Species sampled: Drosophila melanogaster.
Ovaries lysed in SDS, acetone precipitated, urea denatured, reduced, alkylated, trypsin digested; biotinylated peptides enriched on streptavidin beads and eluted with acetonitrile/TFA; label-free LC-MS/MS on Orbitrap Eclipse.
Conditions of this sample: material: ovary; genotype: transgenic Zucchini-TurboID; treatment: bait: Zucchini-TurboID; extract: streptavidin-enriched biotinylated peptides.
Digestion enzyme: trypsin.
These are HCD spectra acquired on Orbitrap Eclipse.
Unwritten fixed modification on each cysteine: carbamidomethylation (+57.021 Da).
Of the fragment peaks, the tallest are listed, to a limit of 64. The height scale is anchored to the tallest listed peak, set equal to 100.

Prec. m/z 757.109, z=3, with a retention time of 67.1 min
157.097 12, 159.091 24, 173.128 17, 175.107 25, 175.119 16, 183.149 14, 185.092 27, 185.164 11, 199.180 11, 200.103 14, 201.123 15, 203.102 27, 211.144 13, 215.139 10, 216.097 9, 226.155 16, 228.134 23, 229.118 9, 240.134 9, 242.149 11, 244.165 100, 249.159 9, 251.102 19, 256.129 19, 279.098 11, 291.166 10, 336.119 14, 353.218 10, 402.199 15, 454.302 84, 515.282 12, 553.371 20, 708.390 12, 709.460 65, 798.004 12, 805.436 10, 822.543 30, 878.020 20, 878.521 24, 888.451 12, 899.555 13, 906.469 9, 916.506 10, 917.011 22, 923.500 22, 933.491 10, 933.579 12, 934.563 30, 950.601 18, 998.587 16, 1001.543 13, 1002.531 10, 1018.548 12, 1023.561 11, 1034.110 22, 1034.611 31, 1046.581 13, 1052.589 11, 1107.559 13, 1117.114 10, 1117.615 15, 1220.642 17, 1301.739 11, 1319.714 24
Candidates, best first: {"TTAQICLRYLVQLGVVPLPK": "very strong"}
Calculated monoisotopic mass: 2268.3028 Da
Matched intensity: 65%
Bond coverage: 13 of 19
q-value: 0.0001
Protein: LD24696p (Ar4, Q7JVH6)
Location: 239-258
Protein's organism: Drosophila melanogaster
Ion assignments: [(157.097, "internal-GV"), (175.107, "a2"), (183.149, "internal-PL-CO"), (185.092, "b2-H2O"), (200.103, "internal-AQ"), (203.102, "b2"), (211.144, "internal-PL"), (226.155, "y2-H2O"), (228.134, "internal-VQ"), (242.149, "internal-QI"), (244.165, "y2"), (256.129, "b3-H2O"), (353.218, "internal-GVVP"), (402.199, "b4"), (454.302, "y4"), (515.282, "b5"), (553.371, "y5"), (709.460, "y7"), (798.004, "y14²⁺"), (822.543, "y8"), (878.020, "y15²⁺"), (878.521, "y15²⁺+i"), (933.579, "y9-NH3"), (934.563, "y16²⁺"), (950.601, "y9"), (998.587, "y17²⁺"), (1034.110, "y18²⁺"), (1034.611, "y18²⁺+i"), (1107.559, "b9"), (1220.642, "b10"), (1319.714, "b11")]